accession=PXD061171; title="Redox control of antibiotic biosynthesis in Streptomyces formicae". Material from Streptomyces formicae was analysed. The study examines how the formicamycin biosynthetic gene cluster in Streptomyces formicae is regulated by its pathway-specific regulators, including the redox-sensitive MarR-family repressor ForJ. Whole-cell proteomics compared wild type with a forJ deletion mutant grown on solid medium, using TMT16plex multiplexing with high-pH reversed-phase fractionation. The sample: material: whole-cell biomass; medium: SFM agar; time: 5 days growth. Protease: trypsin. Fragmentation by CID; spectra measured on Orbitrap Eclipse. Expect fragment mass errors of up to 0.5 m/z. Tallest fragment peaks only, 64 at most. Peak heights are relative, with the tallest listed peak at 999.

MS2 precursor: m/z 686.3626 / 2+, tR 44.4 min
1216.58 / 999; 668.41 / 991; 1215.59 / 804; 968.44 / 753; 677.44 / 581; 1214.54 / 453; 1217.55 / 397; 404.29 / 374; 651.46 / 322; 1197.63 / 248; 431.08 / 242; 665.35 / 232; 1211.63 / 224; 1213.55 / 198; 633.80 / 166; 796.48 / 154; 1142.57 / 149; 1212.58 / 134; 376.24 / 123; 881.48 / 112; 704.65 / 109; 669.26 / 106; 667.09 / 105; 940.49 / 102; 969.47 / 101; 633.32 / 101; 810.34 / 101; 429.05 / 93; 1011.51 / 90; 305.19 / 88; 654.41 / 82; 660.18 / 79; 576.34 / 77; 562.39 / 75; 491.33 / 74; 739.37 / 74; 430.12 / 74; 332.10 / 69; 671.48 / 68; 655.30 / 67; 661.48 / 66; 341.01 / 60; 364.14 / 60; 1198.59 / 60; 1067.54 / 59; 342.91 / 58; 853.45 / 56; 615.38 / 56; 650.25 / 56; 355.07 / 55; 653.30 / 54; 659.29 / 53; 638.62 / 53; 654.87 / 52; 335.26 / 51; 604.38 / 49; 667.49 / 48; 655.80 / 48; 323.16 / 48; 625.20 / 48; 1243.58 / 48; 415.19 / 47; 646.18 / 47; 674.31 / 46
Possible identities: {"[+304.2071]-VSAAYGSAGER": 0.99}
Mods: a TMTpro tag on the N-terminus
Precursor mass error: -0.6 ppm
Matched intensity: 31%
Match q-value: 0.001
Termini: one end was not made by the enzyme
Order taken from the database: G9-E10
Assignments: 376.24 a1, 404.29 b1, 415.19 y4-NH3, 491.33 b2, 562.39 b3, 576.34 y6, 615.38 b4-H2O, 633.32 b4, 677.44 precursor-H2O++, 739.37 y7, 796.48 b5, 810.34 y8, 853.45 b6, 881.48 y9, 940.49 b7, 968.44 y10, 969.47 y10 iso1, 1011.51 b8, 1197.63 b10, 1198.59 b10 iso1